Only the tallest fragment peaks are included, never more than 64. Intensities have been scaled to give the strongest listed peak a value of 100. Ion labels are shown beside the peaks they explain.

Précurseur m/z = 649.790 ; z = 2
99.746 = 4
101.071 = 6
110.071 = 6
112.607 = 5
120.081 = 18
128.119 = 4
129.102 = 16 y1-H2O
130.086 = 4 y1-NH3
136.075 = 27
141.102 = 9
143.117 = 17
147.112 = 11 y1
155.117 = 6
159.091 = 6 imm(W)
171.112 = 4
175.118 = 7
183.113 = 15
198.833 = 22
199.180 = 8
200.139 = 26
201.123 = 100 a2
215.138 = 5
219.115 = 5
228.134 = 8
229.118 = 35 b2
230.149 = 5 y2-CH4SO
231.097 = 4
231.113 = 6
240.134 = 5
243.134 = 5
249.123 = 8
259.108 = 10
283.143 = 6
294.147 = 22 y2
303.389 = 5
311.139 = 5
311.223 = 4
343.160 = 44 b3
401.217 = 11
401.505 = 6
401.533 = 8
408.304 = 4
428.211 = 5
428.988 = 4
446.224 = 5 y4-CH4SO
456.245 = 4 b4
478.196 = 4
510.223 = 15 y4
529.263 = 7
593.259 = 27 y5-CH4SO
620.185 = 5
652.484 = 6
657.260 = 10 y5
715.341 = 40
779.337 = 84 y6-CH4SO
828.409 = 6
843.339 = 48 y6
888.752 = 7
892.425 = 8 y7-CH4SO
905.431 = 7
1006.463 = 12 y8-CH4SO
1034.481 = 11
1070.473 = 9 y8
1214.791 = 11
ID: DLNIWM[+15.9949]TDM[+15.9949]K
ID confidence: 0.99
Modifications: oxidation on M6 and oxidation on M9
Elemental formula: C55H87N13O19S2
Intensity explained: 53%
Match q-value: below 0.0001
Protein match: Spectrin alpha chain (A0A5K4F8H0)
Location: 374-383

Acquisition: The origin of the sample is Schistosoma mansoni. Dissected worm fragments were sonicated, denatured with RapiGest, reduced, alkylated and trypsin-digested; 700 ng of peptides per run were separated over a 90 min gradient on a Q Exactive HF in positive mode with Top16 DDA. Proteolysis was carried out with trypsin. Acquisition instrument: Q Exactive HF.